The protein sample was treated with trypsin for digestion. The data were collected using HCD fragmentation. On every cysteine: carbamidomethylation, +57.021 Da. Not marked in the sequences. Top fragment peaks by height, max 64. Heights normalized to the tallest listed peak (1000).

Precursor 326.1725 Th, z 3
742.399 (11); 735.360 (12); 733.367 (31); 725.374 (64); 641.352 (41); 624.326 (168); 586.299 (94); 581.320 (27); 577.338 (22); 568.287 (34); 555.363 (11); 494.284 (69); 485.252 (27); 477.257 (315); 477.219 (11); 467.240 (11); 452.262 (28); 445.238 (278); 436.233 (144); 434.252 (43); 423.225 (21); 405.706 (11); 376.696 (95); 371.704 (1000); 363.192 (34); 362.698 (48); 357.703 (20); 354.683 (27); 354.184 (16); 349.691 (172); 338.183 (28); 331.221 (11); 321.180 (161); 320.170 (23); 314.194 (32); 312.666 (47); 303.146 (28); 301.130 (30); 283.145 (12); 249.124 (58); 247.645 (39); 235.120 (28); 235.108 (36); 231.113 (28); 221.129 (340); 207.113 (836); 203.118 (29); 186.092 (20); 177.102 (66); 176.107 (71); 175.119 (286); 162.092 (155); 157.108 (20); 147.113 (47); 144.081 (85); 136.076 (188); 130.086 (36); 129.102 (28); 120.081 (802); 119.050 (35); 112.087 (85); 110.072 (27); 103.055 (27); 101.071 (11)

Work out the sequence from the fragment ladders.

The precursor at m/z 326.1725 with charge 3+ has a neutral mass of 975.496 Da.

We read the y series from the C-terminus, starting from water plus a proton (19.018):
y1 175.119: +156.101 = R
y2 331.221: +156.102 = R
y3 494.284: +163.063 = Y
y4 641.352: +147.068 = F
y5 742.399: +101.047 = T
Beyond the last y ion, up to the whole peptide (MH+): 234.10 = a gap that could be A + Y, or F + S, or H + P

These singly charged ions give only part of the sequence: {234.10}TFYRR.

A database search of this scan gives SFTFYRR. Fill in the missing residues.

SF accounts for the 234.10 gap (calc. 234.100).
The whole peptide comes to 975.493 Da, against 975.496 measured.

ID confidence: 99%
Assignments: 371.704 y5 2+, 207.113 a2, 120.081 immonium F, 221.129 internal FT-CO, 477.257 y3-NH3, 175.119 y1, 445.238 y6 2+, 136.076 immonium Y, 624.326 y4-NH3, 321.180 y4 2+, 436.233 y6-H2O 2+, 112.087 immonium R-NH3, 494.284 y3, 725.374 y5-NH3, 249.124 internal FT, 362.698 y5-H2O 2+, 312.666 y4-NH3 2+, 641.352 y4, 247.645 y3 2+, 235.108 b2, 568.287 internal TFYR, 363.192 y5-NH3 2+, 314.194 y2-NH3, 231.113 internal FT-H2O, 320.170 prec-H2O 3+, 157.108 y1-H2O, 331.221 y2, 742.399 y5, 467.240 internal FYR